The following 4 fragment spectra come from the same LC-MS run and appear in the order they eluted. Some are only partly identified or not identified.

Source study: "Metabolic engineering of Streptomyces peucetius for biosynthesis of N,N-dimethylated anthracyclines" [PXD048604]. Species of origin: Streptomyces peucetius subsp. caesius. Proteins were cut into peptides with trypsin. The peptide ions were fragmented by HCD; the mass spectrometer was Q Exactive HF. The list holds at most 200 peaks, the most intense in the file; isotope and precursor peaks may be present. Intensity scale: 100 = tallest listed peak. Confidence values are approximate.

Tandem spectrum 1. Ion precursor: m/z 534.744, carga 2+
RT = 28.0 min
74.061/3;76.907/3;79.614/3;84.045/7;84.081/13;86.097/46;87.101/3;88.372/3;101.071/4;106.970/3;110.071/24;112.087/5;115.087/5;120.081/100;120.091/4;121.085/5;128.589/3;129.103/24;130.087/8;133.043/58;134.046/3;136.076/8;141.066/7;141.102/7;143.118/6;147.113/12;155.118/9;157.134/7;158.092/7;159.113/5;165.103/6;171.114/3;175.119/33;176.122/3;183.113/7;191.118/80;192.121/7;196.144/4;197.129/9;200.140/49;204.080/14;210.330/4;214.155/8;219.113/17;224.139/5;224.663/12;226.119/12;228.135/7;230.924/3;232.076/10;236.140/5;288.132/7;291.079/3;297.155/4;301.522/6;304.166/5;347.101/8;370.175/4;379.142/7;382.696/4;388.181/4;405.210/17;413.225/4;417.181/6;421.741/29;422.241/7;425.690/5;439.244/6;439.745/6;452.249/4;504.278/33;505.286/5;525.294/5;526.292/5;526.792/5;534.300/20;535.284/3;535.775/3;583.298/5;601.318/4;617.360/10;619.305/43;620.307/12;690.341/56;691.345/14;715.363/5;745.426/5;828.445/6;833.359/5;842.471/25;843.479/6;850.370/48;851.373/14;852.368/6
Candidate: unassigned

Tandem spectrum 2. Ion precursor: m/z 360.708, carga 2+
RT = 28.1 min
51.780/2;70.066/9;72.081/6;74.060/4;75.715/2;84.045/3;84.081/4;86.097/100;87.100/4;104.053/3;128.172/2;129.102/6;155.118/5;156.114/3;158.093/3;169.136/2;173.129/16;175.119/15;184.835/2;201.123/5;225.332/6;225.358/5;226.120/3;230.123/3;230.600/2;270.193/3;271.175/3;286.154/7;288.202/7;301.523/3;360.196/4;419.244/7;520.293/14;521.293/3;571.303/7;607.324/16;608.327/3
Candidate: no peptide assigned

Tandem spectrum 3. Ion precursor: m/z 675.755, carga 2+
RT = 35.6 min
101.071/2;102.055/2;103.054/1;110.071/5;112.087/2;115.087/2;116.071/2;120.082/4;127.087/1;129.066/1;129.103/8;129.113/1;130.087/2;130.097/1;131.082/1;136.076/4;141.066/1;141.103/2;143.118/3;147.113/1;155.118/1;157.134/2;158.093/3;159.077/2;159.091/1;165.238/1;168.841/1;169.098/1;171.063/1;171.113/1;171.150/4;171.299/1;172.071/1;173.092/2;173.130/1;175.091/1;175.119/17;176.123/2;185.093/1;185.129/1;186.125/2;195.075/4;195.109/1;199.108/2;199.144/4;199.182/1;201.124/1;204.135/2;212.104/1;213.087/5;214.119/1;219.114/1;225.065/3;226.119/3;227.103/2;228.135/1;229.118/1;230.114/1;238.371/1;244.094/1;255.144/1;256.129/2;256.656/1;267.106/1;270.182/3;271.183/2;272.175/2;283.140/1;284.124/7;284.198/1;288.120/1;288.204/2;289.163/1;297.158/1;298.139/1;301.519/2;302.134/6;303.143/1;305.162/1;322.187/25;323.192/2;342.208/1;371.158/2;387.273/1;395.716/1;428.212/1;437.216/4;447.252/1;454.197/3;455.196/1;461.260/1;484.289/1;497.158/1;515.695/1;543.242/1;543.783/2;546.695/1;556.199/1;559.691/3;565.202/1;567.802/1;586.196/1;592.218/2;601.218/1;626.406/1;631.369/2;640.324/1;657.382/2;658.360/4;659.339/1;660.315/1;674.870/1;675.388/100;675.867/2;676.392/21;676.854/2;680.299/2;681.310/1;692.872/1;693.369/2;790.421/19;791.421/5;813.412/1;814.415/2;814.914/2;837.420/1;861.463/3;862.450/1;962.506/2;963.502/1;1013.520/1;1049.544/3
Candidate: unidentified

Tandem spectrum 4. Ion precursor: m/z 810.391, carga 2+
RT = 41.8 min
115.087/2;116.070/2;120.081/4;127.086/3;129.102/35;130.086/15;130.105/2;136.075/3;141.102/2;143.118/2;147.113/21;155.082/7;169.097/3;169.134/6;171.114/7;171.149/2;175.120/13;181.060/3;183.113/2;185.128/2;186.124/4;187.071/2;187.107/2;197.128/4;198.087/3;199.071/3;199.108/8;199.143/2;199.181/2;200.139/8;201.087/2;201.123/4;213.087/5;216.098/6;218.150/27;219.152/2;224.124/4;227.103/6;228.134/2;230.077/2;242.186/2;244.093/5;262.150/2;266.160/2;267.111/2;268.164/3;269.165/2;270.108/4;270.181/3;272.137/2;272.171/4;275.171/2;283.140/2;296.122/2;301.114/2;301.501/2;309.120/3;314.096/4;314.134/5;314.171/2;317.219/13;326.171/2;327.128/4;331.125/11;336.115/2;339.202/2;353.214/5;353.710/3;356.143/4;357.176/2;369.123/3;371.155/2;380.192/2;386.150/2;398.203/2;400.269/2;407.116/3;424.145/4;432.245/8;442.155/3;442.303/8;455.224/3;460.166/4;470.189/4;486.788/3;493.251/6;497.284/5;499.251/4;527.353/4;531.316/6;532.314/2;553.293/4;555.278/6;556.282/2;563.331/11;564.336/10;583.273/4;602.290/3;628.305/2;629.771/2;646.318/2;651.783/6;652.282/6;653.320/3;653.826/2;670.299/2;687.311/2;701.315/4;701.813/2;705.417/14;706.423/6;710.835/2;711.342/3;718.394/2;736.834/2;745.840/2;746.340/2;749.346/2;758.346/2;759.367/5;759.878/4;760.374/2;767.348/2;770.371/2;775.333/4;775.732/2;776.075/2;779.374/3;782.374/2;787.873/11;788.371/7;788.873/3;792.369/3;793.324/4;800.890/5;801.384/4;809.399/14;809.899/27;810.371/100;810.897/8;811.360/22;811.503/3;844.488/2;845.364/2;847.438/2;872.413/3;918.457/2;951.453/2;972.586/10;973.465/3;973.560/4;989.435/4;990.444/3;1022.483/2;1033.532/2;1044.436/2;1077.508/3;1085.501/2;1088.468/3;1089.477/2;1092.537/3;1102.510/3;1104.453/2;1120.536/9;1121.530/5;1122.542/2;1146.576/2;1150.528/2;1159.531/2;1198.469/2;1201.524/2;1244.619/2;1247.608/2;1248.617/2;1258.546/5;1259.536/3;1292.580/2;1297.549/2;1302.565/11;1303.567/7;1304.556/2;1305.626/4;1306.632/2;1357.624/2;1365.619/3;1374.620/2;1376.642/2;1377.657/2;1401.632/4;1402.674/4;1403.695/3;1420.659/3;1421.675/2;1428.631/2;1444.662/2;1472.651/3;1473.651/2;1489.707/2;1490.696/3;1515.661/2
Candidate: not identified